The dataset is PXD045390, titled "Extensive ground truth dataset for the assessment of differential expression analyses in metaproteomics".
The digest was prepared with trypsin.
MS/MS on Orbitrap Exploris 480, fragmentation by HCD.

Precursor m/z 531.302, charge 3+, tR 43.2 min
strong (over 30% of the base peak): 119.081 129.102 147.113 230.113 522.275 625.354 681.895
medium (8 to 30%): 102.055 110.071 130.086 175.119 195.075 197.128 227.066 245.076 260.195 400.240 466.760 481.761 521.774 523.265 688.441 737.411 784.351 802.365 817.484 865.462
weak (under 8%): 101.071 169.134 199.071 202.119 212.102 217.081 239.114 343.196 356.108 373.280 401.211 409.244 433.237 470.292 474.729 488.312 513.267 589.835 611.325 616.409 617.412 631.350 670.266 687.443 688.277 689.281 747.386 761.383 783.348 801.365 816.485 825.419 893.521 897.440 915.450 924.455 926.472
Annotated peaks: 101.071 = imm. Q; 102.055 = imm. E; 175.119 = y1+; 202.119 = a2+; 212.102 = b2-H2O+; 230.113 = b2+; 343.196 = b3+; 401.211 = y3+; 589.835 = y10++; 625.354 = y11++; 681.895 = y12++; 737.411 = y13-NH3++; 893.521 = y8+
Interpretation: TQIAERPPLGKPER
Match confidence: 0.90
Chemical formula: C69H118N22O21
Intensity explained: 28%
Cleavages seen: 6 of 13
Observed mass: 1590.884 Da
Order taken from the database: T1-Q2, E5-R6, P7-K11, P12-E13